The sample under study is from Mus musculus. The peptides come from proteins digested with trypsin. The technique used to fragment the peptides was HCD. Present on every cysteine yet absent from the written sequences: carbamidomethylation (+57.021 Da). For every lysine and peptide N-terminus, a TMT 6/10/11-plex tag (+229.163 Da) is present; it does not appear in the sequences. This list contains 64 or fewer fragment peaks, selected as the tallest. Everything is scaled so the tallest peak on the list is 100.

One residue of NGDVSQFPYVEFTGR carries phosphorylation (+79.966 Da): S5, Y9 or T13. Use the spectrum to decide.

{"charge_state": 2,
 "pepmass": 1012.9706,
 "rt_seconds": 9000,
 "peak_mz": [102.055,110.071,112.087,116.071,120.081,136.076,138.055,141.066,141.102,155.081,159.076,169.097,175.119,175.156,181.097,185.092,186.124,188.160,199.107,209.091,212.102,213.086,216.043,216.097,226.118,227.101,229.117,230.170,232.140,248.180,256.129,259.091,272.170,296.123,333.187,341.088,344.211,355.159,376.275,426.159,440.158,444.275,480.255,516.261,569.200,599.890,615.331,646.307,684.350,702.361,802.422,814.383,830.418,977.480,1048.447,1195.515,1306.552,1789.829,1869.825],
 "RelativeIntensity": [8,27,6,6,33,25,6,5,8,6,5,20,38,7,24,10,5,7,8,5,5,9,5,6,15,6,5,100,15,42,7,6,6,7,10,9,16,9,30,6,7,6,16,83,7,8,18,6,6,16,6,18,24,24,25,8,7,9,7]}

The ions b6 at 830.418, b7 at 977.480 and y8 at 1048.447 fit Y9 and not S5. ion(s): y3 at 333.187 and y4 at 480.255 | fits: Y9 | does not fit: T13. Y9 carries the modification: NGDVSQFPY[Phospho]VEFTGR.

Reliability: 99%
Matched peaks:
102.06 imm. E
112.09 imm. R-NH3
120.08 imm. F
136.08 imm. Y
141.07 TG-H2O internal
159.08 TG internal
175.12 y1
216.04 imm. Y(ph)
216.10 SQ internal
229.12 VE internal
230.17 tag ion
232.14 y2
333.19 y3
341.09 PY[Phospho] internal
344.21 b1
440.16 PY[Phospho]V internal
480.26 y4
516.26 b3
569.20 PY[Phospho]VE internal
615.33 b4
684.35 b5-H2O
702.36 b5
802.42 a6
830.42 b6
977.48 b7
1048.45 y8
1195.52 y9
1306.55 y10-NH3